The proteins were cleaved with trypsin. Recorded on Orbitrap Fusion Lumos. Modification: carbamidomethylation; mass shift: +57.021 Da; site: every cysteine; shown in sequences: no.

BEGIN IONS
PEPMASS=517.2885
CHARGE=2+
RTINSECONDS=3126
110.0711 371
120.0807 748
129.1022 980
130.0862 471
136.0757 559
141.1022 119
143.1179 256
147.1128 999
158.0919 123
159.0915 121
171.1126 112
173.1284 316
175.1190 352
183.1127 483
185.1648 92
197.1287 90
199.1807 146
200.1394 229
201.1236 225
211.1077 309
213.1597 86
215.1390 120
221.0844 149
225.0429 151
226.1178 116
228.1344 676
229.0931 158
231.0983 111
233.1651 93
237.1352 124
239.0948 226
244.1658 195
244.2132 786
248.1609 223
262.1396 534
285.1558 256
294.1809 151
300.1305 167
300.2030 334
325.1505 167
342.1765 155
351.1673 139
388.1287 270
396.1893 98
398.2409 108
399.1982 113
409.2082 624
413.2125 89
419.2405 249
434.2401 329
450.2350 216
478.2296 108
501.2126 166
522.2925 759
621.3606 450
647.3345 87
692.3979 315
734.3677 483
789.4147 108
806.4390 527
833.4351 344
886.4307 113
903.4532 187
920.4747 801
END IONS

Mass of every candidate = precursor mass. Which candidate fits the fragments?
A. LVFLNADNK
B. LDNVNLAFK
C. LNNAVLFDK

Candidate C.

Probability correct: 0.99
Fragment matches: 120.0807 [Imm-F] | 129.1022 [y1-H2O] | 130.0862 [y1-NH3] | 143.1179 [internal-AV-CO] | 147.1128 [y1] | 171.1126 [internal-AV] | 185.1648 [internal-VL-CO] | 200.1394 [a2] | 211.1077 [b2-NH3] | 213.1597 [internal-VL] | 228.1344 [b2] | 229.0931 [internal-NN] | 262.1396 [y2] | 285.1558 [internal-NAV] | 300.1305 [internal-NNA] | 325.1505 [b3-NH3] | 342.1765 [b3] | 396.1893 [b4-NH3] | 398.2409 [internal-NAVL] | 399.1982 [internal-NNAV] | 409.2082 [y3] | 413.2125 [b4] | 522.2925 [y4] | 621.3606 [y5] | 692.3979 [y6] | 789.4147 [y7-NH3] | 806.4390 [y7] | 903.4532 [y8-NH3]